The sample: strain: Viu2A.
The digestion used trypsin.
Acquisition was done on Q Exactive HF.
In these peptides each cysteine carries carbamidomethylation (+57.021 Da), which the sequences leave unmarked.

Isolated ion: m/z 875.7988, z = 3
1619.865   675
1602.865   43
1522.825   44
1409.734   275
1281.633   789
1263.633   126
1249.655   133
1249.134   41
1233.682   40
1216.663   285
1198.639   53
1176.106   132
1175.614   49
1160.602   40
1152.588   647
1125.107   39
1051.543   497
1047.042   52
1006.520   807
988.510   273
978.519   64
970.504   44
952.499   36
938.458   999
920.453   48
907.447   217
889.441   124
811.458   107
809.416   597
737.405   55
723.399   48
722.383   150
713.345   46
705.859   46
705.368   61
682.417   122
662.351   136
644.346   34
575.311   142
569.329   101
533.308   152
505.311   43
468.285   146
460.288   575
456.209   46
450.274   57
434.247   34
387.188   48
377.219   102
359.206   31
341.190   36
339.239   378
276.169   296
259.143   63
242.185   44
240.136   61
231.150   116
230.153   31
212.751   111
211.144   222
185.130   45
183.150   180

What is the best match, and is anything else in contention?
KFTGVEGSTVPLKETIESFDAITR
Probability: 0.99

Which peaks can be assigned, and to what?
183.15 (int PL-CO), 185.13 (int AI), 211.14 (int PL), 242.19 (int LK), 259.14 (b2-NH3), 276.17 (b2), 339.24 (int PLK), 359.21 (b3-H2O), 377.22 (b3), 387.19 (int TGVE), 460.29 (y4), 468.29 (int PLKE), 505.31 (a5), 533.31 (b5), 569.33 (int PLKET), 575.31 (y5), 644.35 (b6-H2O), 662.35 (b6), 682.42 (int PLKETI), 705.37 (y12++), 722.38 (y6), 737.41 (b14++), 809.42 (y7), 889.44 (b9-H2O), 907.45 (b9), 920.45 (y8-H2O), 938.46 (y8), 952.50 (b18++), 978.52 (a10), 988.51 (b10-H2O), 1006.52 (b10), 1047.04 (y19++), 1051.54 (y9), 1152.59 (y10), 1175.61 (b22++), 1176.11 (b22++ iso1), 1198.64 (b12-H2O), 1216.66 (b12), 1249.13 (y23++), 1263.63 (y11-H2O), 1281.63 (y11), 1409.73 (y12), 1522.83 (y13), 1619.87 (y14)

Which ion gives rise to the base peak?
mz=938.458; ion=y8; description=the last 8 residues (ESFDAITR), charge 1+

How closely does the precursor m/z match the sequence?
The error is +1.8 ppm relative to the theoretical m/z of 875.7972.